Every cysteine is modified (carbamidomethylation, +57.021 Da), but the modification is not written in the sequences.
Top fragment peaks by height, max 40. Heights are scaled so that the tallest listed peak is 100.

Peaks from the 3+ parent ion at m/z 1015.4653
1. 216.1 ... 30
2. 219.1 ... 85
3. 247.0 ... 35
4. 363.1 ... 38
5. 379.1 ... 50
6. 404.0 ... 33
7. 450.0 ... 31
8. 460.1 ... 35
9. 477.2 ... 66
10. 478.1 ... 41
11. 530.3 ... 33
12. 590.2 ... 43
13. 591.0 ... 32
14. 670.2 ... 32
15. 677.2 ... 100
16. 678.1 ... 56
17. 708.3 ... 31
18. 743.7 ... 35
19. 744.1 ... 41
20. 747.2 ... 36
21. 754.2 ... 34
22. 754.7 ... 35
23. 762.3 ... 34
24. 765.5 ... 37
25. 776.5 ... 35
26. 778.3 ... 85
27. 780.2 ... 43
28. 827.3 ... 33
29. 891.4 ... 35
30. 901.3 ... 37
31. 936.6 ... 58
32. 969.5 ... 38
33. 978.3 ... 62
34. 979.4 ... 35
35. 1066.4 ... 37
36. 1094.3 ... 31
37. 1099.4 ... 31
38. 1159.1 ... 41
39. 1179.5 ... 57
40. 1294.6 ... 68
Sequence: FVTNYQSSFSM(+15.99)NTDINNSSLTSINSEK - 0.90
Modifications: oxidation on M11
Explained intensity: 42%
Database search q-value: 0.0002
Order taken from the database: F1-V2, T3-T13, D14-N16, N17-S18, S25-K27
Peak identities:
1. 216.1 ... 30 [?]
2. 219.1 ... 85 [a2]
3. 247.0 ... 35 [b2]
4. 363.1 ... 38 [y3]
5. 379.1 ... 50 [?]
6. 404.0 ... 33 [?]
7. 450.0 ... 31 [?]
8. 460.1 ... 35 [?]
9. 477.2 ... 66 [y4]
10. 478.1 ... 41 [?]
11. 530.3 ... 33 [?]
12. 590.2 ... 43 [y5]
13. 591.0 ... 32 [?]
14. 670.2 ... 32 [?]
15. 677.2 ... 100 [y6]
16. 678.1 ... 56 [y6 13C]
17. 708.3 ... 31 [?]
18. 743.7 ... 35 [?]
19. 744.1 ... 41 [?]
20. 747.2 ... 36 [?]
21. 754.2 ... 34 [?]
22. 754.7 ... 35 [?]
23. 762.3 ... 34 [b13^2+]
24. 765.5 ... 37 [?]
25. 776.5 ... 35 [?]
26. 778.3 ... 85 [y7]
27. 780.2 ... 43 [?]
28. 827.3 ... 33 [?]
29. 891.4 ... 35 [y8]
30. 901.3 ... 37 [?]
31. 936.6 ... 58 [?]
32. 969.5 ... 38 [?]
33. 978.3 ... 62 [y9]
34. 979.4 ... 35 [y9 13C]
35. 1066.4 ... 37 [?]
36. 1094.3 ... 31 [?]
37. 1099.4 ... 31 [?]
38. 1159.1 ... 41 [?]
39. 1179.5 ... 57 [y11]
40. 1294.6 ... 68 [?]

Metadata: The analysed material came from Trichodesmium erythraeum IMS101. Experimental condition: strain: IMS101. Cleaved with trypsin. The measurements were made on Orbitrap Fusion. Fragment m/z values are accurate only to about 0.5.